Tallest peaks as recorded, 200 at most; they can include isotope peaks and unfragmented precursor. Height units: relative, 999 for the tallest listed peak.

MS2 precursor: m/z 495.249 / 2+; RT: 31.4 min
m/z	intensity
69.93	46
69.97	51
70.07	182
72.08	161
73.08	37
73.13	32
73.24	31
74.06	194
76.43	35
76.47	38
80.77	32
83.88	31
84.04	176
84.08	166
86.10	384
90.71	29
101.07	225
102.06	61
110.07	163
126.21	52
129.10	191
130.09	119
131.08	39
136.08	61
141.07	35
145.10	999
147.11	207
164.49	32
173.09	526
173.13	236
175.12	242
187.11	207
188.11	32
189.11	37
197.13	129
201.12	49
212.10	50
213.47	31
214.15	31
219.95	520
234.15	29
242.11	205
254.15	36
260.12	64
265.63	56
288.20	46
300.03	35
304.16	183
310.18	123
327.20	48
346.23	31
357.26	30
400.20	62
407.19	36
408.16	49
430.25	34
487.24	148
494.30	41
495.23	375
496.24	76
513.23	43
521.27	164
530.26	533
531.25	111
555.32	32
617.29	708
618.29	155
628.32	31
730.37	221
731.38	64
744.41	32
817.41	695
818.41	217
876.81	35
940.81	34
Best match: TASLSPEER (prob. 0.99)
Mods: none
Formula: C40H68N12O17
Calculated monoisotopic mass: 988.4825 Da
Protein match: Ubiquitin carboxyl-terminal hydrolase (Uch, P35122)
Residues: 122-130
Measured neutral mass: 988.483 Da
Fragment annotation: y1 175.12, y2 304.16, y4 530.26, y4^2 265.63, y5 617.29, y6 730.37, y7 817.41, b2 173.09, b3 260.12, y4-NH3 513.23, y7-H2O^2 400.20, b3-H2O 242.11, a1 74.06, a2 145.10, int SL-CO 173.13, int SL 201.12, Imm-P 70.07, Imm-E-H2O 84.04, Imm-L/I 86.10, Imm-E 102.06, y5 13C 618.29, y7 13C 818.41

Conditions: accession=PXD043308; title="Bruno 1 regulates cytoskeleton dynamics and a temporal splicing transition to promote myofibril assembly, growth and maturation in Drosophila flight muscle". Sample source (organism): Drosophila melanogaster. Protein cleavage by trypsin. Acquisition details: instrument Q Exactive HF, fragmentation HCD.